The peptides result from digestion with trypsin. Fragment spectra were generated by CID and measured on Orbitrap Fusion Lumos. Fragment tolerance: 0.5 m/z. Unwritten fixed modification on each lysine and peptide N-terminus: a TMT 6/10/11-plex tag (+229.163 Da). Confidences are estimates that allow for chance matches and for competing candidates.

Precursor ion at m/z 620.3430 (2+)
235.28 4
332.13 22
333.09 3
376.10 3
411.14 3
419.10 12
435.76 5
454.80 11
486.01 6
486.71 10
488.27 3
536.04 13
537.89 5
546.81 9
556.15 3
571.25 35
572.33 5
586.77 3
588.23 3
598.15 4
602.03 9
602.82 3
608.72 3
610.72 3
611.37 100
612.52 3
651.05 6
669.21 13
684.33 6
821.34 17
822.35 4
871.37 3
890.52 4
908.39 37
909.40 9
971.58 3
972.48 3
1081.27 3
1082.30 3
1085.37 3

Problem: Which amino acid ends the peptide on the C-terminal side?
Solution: That is glutamate (E).

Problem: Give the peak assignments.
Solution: y3 = 332.13, y4 = 419.10, y5 = 556.15, y6 = 669.21, b3 = 571.25, b4 = 684.33, b5 = 821.34, b6 = 908.39, b6^2 = 454.80, b8^2 = 546.81, b6-H2O = 890.52, p-H2O^2 = 611.37, b3+i = 572.33, b5+i = 822.35, b6+i = 909.40

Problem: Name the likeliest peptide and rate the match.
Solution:
1. LIDLHSPSE (99%)

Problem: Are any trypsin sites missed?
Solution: None present.

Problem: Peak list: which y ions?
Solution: y3, y4, y5 and y6.

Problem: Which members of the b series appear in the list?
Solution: b3, b4, b5, b6 and b8.